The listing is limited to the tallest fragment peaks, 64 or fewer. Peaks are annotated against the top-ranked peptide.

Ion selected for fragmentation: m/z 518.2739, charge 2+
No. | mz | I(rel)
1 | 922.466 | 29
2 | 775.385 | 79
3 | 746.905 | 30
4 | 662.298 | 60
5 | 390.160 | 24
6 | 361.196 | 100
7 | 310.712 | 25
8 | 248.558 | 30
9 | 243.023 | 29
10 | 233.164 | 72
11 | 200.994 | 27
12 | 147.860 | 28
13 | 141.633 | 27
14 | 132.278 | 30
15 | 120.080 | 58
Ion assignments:
361.196,y2
775.385,y5
233.164,a2
662.298,y4
120.080,immonium F
922.466,y6
Peptide call: LFIWDWR, probability 98%
PTMs: none | Elemental formula: C53H70N12O10 | Mass error: -0.5 ppm | Protein match: Pre-mRNA-processing factor 17 (prp-17, O44729) | Residues: 520-526 | Neutral mass: 1034.533 Da

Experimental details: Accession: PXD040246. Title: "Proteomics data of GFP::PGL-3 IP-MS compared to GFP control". The analysed material came from Caenorhabditis elegans. Experimental condition: material: embryos; treatment: heat stress (26 °C); extract: GFP-Trap immunoprecipitation. The protein sample was treated with trypsin for digestion. Spectra from Orbitrap Exploris 480, fragmentation method HCD.